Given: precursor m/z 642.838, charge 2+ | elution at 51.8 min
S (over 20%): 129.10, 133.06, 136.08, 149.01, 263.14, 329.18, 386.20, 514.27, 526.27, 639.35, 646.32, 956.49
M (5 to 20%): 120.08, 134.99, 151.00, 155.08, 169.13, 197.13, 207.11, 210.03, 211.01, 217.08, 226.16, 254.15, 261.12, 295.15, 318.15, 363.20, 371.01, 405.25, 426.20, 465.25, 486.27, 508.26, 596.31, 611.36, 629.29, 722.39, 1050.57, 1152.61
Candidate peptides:
1) AYKYIPYGPVN 99%
Molecular formula: C63H89N13O16 | Monoisotopic mass: 1283.6550 Da | Bond coverage: 7 of 10 | Taxon: Tenebrio molitor | Precursor neutral mass: 1283.661 Da | Residues the ladder does not order: A1-Y2, P6-Y7, P9-V10
Matched peaks:
646.32  y6
639.35  b5
526.27  b4
956.49  b8
386.20  y4
133.06  y1
136.08  immonium Y
514.27  internal PYGPV
329.18  y3
169.13  internal PV-28
254.15  internal GPV
197.13  internal PV
155.08  internal GP
508.26  b4-18
207.11  a2
363.20  b3
611.36  a5
629.29  y6-17
405.25  internal KYI
318.15  internal PYG
261.12  internal PY
1152.61  b10
1050.57  y9

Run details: The sample material stems from Tenebrio molitor. Protease: none. The experiment used Q Exactive as its mass spectrometer.